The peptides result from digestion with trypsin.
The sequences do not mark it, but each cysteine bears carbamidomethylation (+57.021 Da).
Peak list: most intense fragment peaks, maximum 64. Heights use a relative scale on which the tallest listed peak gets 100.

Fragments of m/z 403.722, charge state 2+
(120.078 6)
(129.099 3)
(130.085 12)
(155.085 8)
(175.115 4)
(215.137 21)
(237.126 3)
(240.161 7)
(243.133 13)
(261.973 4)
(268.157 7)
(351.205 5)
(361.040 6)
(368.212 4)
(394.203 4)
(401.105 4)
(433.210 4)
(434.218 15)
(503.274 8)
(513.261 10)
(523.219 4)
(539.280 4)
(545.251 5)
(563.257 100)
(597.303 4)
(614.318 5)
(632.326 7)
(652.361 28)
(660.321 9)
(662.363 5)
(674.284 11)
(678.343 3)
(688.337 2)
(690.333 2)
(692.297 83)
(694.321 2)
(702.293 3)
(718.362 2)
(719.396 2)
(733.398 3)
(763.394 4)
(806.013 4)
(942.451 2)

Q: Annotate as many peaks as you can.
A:
539.280	y5
652.361	y6 +L
155.085	b2 +GP
268.157	b3 +L
513.261	b6 +GTS
660.321	b7 +F
129.099	y1-H2O
130.085	y1-NH3
240.161	a3
632.326	a7
120.078	F immonium

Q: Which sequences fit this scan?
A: GPLGTSFK
Estimated confidence: confident, 98%

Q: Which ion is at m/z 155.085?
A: The peak at m/z 155.085 is b2: the first 2 residues (GP), charge 1+.

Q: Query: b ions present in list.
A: b2, b3, b6 and b7.

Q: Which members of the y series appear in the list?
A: y5 and y6.